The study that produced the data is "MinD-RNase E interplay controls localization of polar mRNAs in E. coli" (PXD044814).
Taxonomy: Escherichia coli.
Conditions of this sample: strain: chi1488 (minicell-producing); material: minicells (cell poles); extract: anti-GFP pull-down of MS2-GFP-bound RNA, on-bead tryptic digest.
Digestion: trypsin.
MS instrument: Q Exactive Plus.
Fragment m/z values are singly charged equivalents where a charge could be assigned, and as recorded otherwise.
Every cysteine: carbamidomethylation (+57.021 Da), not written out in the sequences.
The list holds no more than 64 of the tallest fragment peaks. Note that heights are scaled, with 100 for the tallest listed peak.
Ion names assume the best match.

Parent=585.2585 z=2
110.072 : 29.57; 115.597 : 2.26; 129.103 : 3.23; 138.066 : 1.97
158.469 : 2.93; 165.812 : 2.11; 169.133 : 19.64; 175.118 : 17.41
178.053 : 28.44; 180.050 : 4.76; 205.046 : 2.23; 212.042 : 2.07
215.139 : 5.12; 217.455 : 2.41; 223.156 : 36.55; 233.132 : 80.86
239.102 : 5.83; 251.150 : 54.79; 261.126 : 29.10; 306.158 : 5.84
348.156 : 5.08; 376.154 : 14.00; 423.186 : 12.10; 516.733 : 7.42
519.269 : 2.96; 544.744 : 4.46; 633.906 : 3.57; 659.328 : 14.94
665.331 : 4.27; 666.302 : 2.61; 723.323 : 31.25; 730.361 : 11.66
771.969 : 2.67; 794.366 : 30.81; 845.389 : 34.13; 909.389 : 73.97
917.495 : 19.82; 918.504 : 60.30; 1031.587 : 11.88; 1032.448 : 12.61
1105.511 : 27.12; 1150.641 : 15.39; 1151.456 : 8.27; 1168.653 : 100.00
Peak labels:
m/z 175.118: y1
m/z 233.132: a2
m/z 261.126: b2
m/z 306.158: y2
m/z 348.156: a3
m/z 376.154: b3
m/z 519.269: y4
m/z 659.328: y6-CH4SO
m/z 666.302: y5
m/z 723.323: y6
m/z 730.361: y7-CH4SO
m/z 794.366: y7
m/z 845.389: y8-CH4SO
m/z 909.389: y8
Proposed sequence: M(ox)LDAGM(ox)NVMR
Estimated probability: 0.99
Calculated mass: 1168.5039 Da | Precursor mass error: -1.2 ppm | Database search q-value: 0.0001 | Stretches of unproven order: M1-L2, N7-V8